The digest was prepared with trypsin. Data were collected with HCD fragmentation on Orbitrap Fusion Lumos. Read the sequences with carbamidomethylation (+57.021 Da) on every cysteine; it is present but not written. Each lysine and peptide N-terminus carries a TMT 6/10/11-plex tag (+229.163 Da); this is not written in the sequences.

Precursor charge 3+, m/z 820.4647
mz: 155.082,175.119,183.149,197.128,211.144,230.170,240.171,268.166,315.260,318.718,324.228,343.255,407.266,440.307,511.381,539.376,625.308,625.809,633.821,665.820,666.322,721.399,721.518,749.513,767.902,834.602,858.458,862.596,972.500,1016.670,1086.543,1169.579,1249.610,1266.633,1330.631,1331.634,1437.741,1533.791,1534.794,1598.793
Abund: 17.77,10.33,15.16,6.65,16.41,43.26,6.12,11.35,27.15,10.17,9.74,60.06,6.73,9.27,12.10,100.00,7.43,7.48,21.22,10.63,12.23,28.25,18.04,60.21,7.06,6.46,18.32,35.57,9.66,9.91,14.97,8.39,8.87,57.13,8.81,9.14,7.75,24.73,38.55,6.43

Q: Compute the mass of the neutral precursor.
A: It is 2458.372 Da, since (m/z − 1.00728) × 3 gives that value.

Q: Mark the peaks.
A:
mz,ion
539.376,b3
749.513,b5
343.255,b1
1266.633,y11-CH4SO
230.170,cleaved tag
1534.794,y14-CH4SO+i
862.596,b6
721.399,y6
315.260,a1
1533.791,y14-CH4SO
633.821,y11-CH4SO(2+)
858.458,y7
721.518,a5
155.082,internal PG
211.144,internal PI
183.149,internal PI-CO
1086.543,y9
666.322,y11(2+)+i
511.381,a3
268.166,internal LPG
665.820,y11(2+)
175.119,y1
1016.670,b8
324.228,internal PIL
972.500,y8
440.307,b2
1331.634,y11+i
1330.631,y11
1169.579,y10-CH4SO
407.266,internal PVPI
197.128,internal PV
834.602,a6

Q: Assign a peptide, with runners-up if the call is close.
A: IPVPILPGLPM[Oxidation]NNHGNYIVR (99%)

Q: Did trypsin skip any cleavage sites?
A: The peptide contains none.